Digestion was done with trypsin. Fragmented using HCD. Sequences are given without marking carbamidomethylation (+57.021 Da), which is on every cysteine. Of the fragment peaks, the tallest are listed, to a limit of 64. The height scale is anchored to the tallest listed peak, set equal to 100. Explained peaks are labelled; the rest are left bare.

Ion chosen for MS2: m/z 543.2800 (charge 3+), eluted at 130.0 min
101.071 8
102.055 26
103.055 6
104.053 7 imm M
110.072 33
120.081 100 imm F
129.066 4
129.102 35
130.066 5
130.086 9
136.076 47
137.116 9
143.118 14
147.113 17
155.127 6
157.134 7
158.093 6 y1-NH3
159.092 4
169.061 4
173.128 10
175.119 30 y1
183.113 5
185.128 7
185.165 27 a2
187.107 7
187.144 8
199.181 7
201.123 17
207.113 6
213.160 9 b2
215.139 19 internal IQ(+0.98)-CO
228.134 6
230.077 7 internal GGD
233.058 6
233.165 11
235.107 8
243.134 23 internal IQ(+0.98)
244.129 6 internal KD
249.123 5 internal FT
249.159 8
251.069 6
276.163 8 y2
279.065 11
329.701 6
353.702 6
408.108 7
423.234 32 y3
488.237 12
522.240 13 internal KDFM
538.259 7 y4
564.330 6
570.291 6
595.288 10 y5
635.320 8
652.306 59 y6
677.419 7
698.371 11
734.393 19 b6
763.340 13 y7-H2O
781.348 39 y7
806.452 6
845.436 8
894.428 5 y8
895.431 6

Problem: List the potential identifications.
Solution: VIKDFMIQ(+0.98)GGDFTR
Chance of being right: 98%
Other possibilities: none found

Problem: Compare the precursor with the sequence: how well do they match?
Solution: The computed m/z is 543.2765; the error is therefore +6.5 ppm.

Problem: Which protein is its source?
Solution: Peptidyl-prolyl cis-trans isomerase B (PPIB, P23284), residues 96 to 109.

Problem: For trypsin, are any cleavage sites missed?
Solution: n = 1; after K3.